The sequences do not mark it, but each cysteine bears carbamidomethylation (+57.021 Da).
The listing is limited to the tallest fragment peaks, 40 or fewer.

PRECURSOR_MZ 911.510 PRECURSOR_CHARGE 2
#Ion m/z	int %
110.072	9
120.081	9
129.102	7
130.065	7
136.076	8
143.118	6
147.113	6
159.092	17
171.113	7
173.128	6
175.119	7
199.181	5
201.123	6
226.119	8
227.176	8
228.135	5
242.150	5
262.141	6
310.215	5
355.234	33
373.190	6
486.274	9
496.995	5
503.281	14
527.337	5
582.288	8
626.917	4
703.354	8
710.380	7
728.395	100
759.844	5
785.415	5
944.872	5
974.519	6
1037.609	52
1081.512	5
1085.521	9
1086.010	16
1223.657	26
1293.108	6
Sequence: LIQMLGEPLVPQLQDK (confident)
Mods: none
Explained intensity: 69%
Source protein: SUMO-interacting motif-containing protein 1 (SIMC1, Q8NDZ2)
Position in protein: 829-844
Taxon: Homo sapiens
Order taken from the database: G6-E7, P8-V10, P11-Q12, L13-Q14
Peak assignments:
728.40 → y(6)
1037.61 → y(9)
355.23 → b(3)
1223.66 → y(11)
503.28 → y(4)
486.27 → b(4)
582.29 → internal PQLQD
226.12 → internal PQ
227.18 → b(2)
171.11 → internal LG
129.10 → y(1)-H2O
710.38 → y(6)-H2O
373.19 → internal IQM
262.14 → y(2)
147.11 → y(1)
143.12 → internal LG-CO
199.18 → a(2)
785.42 → b(7)
310.22 → internal PLV
242.15 → internal IQ

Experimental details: Sample organism: Homo sapiens. The peptides result from digestion with trypsin. The fragments were produced by HCD.